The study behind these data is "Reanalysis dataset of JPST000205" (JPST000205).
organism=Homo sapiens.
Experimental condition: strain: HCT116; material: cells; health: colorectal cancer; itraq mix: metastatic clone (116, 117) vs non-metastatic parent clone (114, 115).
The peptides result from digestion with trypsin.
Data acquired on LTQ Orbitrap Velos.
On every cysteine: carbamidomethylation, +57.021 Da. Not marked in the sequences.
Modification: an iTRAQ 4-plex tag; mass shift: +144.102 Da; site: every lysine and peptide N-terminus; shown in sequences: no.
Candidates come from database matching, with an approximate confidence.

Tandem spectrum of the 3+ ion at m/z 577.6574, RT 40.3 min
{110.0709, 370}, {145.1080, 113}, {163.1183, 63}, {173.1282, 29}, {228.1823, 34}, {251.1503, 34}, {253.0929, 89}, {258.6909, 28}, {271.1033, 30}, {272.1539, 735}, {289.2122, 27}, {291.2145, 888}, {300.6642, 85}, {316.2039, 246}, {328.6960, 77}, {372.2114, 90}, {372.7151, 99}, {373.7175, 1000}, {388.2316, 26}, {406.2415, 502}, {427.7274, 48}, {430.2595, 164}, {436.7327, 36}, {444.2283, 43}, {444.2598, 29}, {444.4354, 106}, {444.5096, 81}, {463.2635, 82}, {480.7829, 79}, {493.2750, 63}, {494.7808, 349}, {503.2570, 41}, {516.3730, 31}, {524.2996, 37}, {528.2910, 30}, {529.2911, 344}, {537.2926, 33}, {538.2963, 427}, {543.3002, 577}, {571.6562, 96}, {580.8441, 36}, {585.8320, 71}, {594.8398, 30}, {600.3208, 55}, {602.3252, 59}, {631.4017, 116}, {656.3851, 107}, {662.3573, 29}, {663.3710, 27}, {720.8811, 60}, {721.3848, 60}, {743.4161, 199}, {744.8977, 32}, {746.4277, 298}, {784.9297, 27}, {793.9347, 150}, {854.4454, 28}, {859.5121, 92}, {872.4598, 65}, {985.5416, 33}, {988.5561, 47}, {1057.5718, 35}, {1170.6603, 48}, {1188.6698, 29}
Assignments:
ion	m/z
y1	291.21
y2	406.24
y3	543.30
y3^2	272.15
y4	656.39
y4^2	328.70
y5	743.42
y5^2	372.21
y6	872.46
y6^2	436.73
y7	985.54
y7^2	493.28
b2	516.37
b2^2	258.69
b3	631.40
b3^2	316.20
b4	746.43
b4^2	373.72
b5	859.51
b5^2	430.26
b6	988.56
b6^2	494.78
b7^2	538.30
b8	1188.67
b8^2	594.84
b9^2	663.37
b10^2	720.88
y2-H2O	388.23
y6-H2O	854.45
y6-H2O^2	427.73
b7-H2O	1057.57
b7-H2O^2	529.29
b8-H2O	1170.66
b8-H2O^2	585.83
parent-H2O^3	571.66
internal LH	251.15
internal HD	253.09
internal KDD	503.26
imm(H)	110.07
cleaved tag	145.11
b10^2+i	721.38
What it could be:
#1 VKDDIESLHDK - high, 99%
Mods: only the fixed ones | Chemical formula: C67[13C]9H127N18[15N]3O24 | Calculated mass: 1729.9576 Da | Precursor mass error: -4.2 ppm | Bonds covered: 9 of 10 | Protein match: Cytoplasmic dynein 1 heavy chain 1 (DYNC1H1, Q14204) | Position in protein: 612-622 | Species: Homo sapiens | Stretches of unproven order: V1-K2